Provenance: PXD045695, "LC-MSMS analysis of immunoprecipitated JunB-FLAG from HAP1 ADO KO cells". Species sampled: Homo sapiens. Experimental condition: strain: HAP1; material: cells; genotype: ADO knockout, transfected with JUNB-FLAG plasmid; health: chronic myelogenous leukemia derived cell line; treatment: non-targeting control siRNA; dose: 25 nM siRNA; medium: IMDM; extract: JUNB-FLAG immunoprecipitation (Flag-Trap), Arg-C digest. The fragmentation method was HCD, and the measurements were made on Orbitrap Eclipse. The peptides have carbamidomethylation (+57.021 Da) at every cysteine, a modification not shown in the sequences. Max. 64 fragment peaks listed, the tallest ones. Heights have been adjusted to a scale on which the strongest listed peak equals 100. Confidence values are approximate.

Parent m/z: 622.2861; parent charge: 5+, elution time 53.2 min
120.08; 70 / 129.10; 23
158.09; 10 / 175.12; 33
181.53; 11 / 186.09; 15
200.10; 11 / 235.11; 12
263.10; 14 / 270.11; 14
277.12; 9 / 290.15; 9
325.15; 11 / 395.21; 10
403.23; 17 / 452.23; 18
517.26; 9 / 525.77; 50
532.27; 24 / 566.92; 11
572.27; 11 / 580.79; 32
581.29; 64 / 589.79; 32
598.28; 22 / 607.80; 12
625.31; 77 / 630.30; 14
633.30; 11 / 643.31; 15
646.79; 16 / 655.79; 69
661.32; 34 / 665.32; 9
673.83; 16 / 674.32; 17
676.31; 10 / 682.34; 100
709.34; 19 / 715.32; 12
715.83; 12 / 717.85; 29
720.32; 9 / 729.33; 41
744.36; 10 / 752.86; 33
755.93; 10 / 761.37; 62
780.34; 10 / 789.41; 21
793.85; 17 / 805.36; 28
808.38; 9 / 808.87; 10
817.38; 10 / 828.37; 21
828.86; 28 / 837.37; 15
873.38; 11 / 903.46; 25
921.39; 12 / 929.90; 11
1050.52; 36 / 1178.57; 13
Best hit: DGPMKFEKDFDFESANAQFNKEEIDR
Estimated confidence: 0.99
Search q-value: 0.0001
Taxon: Homo sapiens
Observed mass: 3106.394 Da
Residues whose order the peaks leave open: D1-P3, M4-F6, K8-F10
Identified fragments:
* 682.34 = y11²⁺
* 625.31 = y10²⁺
* 120.08 = imm(F)
* 655.79 = b11²⁺
* 581.29 = y9-NH3²⁺
* 761.37 = y13²⁺
* 525.77 = y8²⁺
* 729.33 = b12²⁺
* 1050.52 = y8
* 661.32 = y5
* 175.12 = y1
* 752.86 = y13-NH3²⁺
* 580.79 = y9-H2O²⁺
* 589.79 = y9²⁺
* 717.85 = y12²⁺
* 805.36 = b7
* 828.86 = b14-NH3²⁺
* 903.46 = y7
* 532.27 = y4
* 598.28 = b10²⁺
* 828.37 = b14-H2O²⁺
* 789.41 = y6
* 709.34 = y12-NH3²⁺
* 452.23 = y7²⁺
* 403.23 = y3
* 793.85 = b13²⁺
* 673.83 = y11-NH3²⁺
* 646.79 = b11-H2O²⁺
* 186.09 = AN internal
* 643.31 = y5-H2O
* 837.37 = b14²⁺
* 270.11 = b3
* 263.10 = DF internal
* 1178.57 = y9
* 921.39 = b16-NH3²⁺
* 235.11 = DF-CO internal
* 200.10 = AQ internal
* 929.90 = b16²⁺
* 817.38 = y14-NH3²⁺
* 676.31 = b6
* 395.21 = y6²⁺
* 158.09 = y1-NH3
* 517.26 = y8-NH3²⁺
* 720.32 = b12-H2O²⁺
* 290.15 = y2
* 277.12 = FE internal